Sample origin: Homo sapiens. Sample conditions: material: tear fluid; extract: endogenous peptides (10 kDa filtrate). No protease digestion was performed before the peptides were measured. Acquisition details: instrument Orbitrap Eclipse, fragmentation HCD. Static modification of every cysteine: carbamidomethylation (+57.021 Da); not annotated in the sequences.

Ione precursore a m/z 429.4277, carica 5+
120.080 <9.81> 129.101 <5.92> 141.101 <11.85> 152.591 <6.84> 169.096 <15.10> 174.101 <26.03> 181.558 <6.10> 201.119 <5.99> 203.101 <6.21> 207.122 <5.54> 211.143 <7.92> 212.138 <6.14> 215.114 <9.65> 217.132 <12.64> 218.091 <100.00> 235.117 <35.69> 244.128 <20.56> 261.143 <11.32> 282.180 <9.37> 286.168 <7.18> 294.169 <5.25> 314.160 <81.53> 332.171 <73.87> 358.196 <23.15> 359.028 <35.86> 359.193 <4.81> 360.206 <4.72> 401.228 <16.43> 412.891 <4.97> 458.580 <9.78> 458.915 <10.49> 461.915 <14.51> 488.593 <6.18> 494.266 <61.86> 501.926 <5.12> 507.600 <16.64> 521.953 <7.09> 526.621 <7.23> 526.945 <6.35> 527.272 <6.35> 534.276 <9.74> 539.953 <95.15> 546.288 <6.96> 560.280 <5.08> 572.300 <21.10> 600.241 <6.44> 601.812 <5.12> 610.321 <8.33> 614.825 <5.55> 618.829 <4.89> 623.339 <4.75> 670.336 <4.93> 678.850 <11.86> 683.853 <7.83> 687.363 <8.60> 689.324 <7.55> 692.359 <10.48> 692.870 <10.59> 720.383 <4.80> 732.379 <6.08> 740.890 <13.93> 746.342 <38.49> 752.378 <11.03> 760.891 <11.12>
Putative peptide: HPPPPPFQNQQRPPRRGH
Estimated probability: 0.90
Elemental formula: C95H143N35O23 | Monoisotopic mass: 2142.1096 Da | Cleavages seen: 8 of 17 | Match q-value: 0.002 | From protein: Proline-rich protein 4 (PRR4, Q16378) | Species: Homo sapiens | Precursor neutral mass: 2142.102 Da | Order not fixed by the main ion series: H1-P2, N9-R12, P13-H18
Fragment assignments:
- 539.953: y13+++
- 314.160: b3-H2O
- 332.171: b3
- 235.117: b2
- 572.300: y14+++
- 507.600: y12+++
- 678.850: y11-NH3++
- 760.891: y12++
- 752.378: b7-H2O
- 458.915: y11+++ isotope
- 120.080: imm F
- 458.580: y11+++
- 215.114: b4++
- 687.363: y11++
- 614.825: y10-NH3++
- 207.122: a2
- 623.339: y10++
- 360.206: y6++